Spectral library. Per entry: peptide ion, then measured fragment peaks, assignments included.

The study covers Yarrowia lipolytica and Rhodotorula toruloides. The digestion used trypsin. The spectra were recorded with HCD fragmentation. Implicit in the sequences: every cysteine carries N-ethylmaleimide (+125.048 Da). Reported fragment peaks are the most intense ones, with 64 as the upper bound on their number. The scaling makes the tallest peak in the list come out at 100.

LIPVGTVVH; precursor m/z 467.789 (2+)
110.071 5 imm(H)
120.080 7
129.102 2
130.086 1
147.112 3
156.077 17 y1
166.086 3
169.133 21 internal PV-CO
175.118 1
178.317 7
197.128 11 internal PV
199.180 32 a2
227.175 9 b2
229.955 1
240.133 3
254.149 2 internal PVG
255.144 6 y2
267.149 3
267.242 1
279.173 1
295.142 1
310.176 2
337.188 2
345.699 2 y7-H2O^2
354.213 1 y3
354.705 100 y7^2
355.201 4
357.213 3 internal VGTV
409.231 1
426.272 2
432.227 2
435.746 1
436.256 5
454.265 8 internal PVGTV
458.177 1
458.253 1
480.754 4
494.270 3 y5-H2O
512.282 30 y5
525.336 2
535.323 3
553.333 10 internal PVGTVV
611.350 12 y6
634.314 1
687.355 2
690.395 2 y7-H2O
708.262 2
708.402 38 y7
834.406 2
863.447 3
Reliability: confident, 99%

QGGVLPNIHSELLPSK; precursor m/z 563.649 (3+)
110.071 5 imm(H)
129.102 13 y1-H2O
147.112 5 y1
168.077 3 b2-H2O
178.316 3
186.087 4 b2
189.086 5 internal SE-CO
201.123 4
212.102 7 internal PN
217.082 4 internal SE
217.136 7
228.133 4 internal NI
234.145 4 y2
245.132 3
297.156 38
313.188 3 y3-H2O
325.150 24 b4-NH3
325.189 3 internal LPN
331.197 29 y3
332.108 6
359.176 3
437.251 5 b5-H2O
438.234 3 b5-NH3
444.283 2 y4
449.749 4 b9-H2O^2
449.928 4
455.753 6 y8^2
458.244 2
462.243 2 internal PNIH
512.297 2 y9^2
551.643 9
557.646 100 precursor-H2O^3
557.786 8 b11-H2O^2
558.305 3
569.317 5 y10^2
580.310 3
599.304 5
600.324 4
602.645 10
608.839 5 y11-H2O^2
614.326 13 b12-H2O^2
617.843 99 y11^2
648.346 6 b7-H2O
670.869 5 b13-H2O^2
674.385 36 y12^2
686.400 2 y6
712.381 3
752.430 6 y14^2
761.427 5 b8-H2O
773.437 14 y7
780.940 5 y15^2
791.402 5
876.486 2
880.510 3
881.522 5
897.505 3
898.518 12
903.462 3
904.484 13
910.497 14 y8
997.591 4
1017.570 4
1023.579 4 y9
1234.671 7 y11
Reliability: confident, 99%